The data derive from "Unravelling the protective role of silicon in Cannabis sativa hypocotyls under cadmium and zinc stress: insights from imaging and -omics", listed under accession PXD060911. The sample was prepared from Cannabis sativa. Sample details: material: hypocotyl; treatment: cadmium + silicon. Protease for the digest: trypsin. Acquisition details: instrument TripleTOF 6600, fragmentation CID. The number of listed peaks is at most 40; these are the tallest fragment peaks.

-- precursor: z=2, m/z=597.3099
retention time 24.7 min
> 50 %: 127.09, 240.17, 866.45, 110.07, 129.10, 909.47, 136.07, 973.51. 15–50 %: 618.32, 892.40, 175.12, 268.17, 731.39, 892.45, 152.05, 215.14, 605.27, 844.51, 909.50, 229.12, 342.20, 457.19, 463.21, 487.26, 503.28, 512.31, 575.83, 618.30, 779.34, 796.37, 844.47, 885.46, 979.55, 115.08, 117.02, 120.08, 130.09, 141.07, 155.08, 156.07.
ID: GYELIDEAKR (about even, 50%); else GYEIIDEAKR (about even, 50%)
Precursor neutral mass: 1192.605 Da
What each peak is, taking the likeliest candidate:
- immonium Y, 136.07
- y1, 175.12
- LID internal, 342.20
- b4, 463.21
- y8++, 487.26
- y4, 503.28
- y5, 618.32
- y6, 731.39
- y7, 844.51
- y8, 973.51